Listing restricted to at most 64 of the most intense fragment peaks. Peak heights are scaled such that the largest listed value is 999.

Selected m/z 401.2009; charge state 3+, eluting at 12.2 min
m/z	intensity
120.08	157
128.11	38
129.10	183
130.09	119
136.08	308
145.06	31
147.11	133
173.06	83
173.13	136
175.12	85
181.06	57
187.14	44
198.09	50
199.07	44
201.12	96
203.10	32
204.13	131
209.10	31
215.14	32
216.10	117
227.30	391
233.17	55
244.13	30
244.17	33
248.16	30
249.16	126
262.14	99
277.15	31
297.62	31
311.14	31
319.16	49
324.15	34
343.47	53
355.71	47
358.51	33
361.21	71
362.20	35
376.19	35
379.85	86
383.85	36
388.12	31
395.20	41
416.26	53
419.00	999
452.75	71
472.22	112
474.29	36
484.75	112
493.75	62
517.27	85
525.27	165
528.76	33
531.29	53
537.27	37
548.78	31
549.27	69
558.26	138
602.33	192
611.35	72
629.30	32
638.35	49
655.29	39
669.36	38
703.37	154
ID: SQEM[Oxidation]VHLVN[Deamidated]K
Conf.: 99%
Calculated monoisotopic mass: 1200.5809 Da
Precursor error: -0.0 ppm
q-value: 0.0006
Protein match: CD44 antigen (CD44, P16070)
Location: 706-715
Taxon: Homo sapiens
Observed mass: 1200.581 Da
Fragment matches:
- y1-H2O, 129.10
- y1-NH3, 130.09
- y1, 147.11
- b2-H2O, 198.09
- b2-NH3, 199.07
- b2, 216.10
- y2-H2O, 244.13
- y2, 262.14
- y6++, 355.71
- y3, 361.21
- precursor-H2O+++, 395.20
- y4, 474.29
- y8-H2O++, 484.75
- y8++, 493.75
- y9-H2O++, 548.78
- y9-NH3++, 549.27
- y5, 611.35

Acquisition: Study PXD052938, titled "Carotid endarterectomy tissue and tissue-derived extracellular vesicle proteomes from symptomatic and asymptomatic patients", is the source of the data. Origin (species): Homo sapiens. enzyme=trypsin. Acquisition: HCD on Orbitrap Exploris 480.